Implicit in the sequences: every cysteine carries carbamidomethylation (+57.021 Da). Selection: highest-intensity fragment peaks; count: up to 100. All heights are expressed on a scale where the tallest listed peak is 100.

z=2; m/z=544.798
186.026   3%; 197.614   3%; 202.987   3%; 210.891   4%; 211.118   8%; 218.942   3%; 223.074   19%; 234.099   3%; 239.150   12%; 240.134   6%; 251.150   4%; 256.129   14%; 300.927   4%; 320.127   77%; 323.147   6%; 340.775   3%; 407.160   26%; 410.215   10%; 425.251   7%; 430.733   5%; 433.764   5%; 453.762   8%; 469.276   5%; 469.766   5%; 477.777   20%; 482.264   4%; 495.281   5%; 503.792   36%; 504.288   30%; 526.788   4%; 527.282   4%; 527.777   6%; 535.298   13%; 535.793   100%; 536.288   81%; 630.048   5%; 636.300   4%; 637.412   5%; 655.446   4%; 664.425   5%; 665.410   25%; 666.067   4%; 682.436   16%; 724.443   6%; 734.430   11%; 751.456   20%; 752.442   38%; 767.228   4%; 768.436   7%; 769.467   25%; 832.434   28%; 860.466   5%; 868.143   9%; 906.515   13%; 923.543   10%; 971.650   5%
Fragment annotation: 223.074 is y2 +GM[Oxidation], 320.127 is y3 +P, 407.160 is y4 +S, 832.434 is y8, 682.436 is b6, 769.467 is b7 +S, 433.764 is b8++ +P, 923.543 is b9 +G, 256.129 is y3-CH4SO, 768.436 is y8-CH4SO, 239.150 is b2-H2O, 240.134 is b2-NH3, 664.425 is b6-H2O, 665.410 is b6-NH3, 751.456 is b7-H2O, 752.442 is b7-NH3, 425.251 is b8-NH3++, 906.515 is b9-NH3, 453.762 is b9-NH3++, 535.793 is prec-H2O++, 536.288 is prec-NH3++
Candidates, best first: {"QKGRLVSPGM[Oxidation]": "secure, 99%"}
Modified residues: oxidation on M10
Theoretical neutral mass: 1087.5808 Da
Explained intensity: 68%
Bonds covered: 5 of 9
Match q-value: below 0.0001
Protein: NADH dehydrogenase [ubiquinone] flavoprotein 1, mitochondrial (CTHT_0040970, G0SA46)
Protein positions: 498-507
Taxon: Chaetomium thermophilum
Neutral mass: 1087.581 Da

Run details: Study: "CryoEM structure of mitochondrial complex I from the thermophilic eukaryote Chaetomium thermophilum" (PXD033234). Species sampled: Thermochaetoides thermophila. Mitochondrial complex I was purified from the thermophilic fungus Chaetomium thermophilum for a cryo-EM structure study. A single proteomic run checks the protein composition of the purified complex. The sample: material: purified mitochondrial complex I. Digestion was done with trypsin. Note that the data were acquired on Orbitrap Fusion Lumos with HCD fragmentation.